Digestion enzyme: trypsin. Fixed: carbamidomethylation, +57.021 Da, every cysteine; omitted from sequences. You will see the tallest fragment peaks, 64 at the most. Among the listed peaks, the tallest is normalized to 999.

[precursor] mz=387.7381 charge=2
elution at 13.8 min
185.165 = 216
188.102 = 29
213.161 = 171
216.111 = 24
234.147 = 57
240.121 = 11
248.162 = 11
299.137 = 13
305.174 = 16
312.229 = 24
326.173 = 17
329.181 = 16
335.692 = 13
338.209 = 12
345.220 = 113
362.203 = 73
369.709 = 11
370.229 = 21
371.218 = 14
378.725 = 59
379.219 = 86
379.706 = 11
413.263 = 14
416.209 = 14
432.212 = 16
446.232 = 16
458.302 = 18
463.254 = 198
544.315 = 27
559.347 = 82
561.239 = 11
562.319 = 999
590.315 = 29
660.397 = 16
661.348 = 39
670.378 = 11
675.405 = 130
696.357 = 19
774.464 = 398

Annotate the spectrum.
a2 = 185.165; b2 = 213.161; y2 = 234.147; b3 = 312.229; int. VTGA = 329.181; y7²⁺ = 338.209; y4 = 362.203; p-NH3²⁺ = 379.219; y5-NH3 = 446.232; y5 = 463.254; y6-H2O = 544.315; y6 = 562.319; y7 = 675.405

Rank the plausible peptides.
VIVTGASK
Chance of being right: 0.99

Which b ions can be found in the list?
b2 and b3.